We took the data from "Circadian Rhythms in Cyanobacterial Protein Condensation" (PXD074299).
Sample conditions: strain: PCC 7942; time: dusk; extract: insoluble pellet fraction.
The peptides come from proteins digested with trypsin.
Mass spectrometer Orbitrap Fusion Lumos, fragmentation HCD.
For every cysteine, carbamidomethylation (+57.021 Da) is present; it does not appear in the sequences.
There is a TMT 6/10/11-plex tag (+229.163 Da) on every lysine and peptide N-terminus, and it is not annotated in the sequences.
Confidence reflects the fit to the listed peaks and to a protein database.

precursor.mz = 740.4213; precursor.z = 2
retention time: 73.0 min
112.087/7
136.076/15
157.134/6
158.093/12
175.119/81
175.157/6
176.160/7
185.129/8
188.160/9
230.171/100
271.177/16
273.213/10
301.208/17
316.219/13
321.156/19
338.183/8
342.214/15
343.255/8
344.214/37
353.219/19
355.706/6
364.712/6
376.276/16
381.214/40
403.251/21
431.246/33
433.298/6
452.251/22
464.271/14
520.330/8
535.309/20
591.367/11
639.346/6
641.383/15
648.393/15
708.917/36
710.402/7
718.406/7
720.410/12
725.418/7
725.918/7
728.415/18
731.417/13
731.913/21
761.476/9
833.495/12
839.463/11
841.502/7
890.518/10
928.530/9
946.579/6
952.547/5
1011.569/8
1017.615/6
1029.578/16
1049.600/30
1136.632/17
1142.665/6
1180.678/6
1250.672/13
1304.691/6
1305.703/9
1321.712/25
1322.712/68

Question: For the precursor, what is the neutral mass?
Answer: Computed: 1478.828 Da. Method: (m/z − 1.00728) × 2.

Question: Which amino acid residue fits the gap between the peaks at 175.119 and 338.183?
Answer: The interval measures 163.064 and matches tyrosine (Y), residue mass 163.063.

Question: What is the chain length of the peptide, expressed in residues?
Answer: 11 residues.

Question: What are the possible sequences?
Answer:
1. NSPISLSTIYR - very strong

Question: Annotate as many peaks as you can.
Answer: 175.119 y1, 338.183 y2, 639.346 y5, 839.463 y7, 952.547 y8, 1049.600 y9, 1136.632 y10, 344.214 b1, 431.246 b2, 641.383 b4, 728.415 b5, 841.502 b6, 928.530 b7, 1029.578 b8, 1142.665 b9, 158.093 y1-NH3, 321.156 y2-NH3, 710.402 b5-H2O, 1011.569 b8-H2O, 316.219 a1, 403.251 a2, 731.417 parent-H2O^2, 731.913 parent-NH3^2, 112.087 imm R-NH3, 136.076 imm Y, 230.171 whole tag

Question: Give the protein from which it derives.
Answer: Ferric uptake regulation protein (fur, Q55244), residues 52 to 62.

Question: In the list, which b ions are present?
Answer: b1, b2, b4, b5, b6, b7, b8 and b9.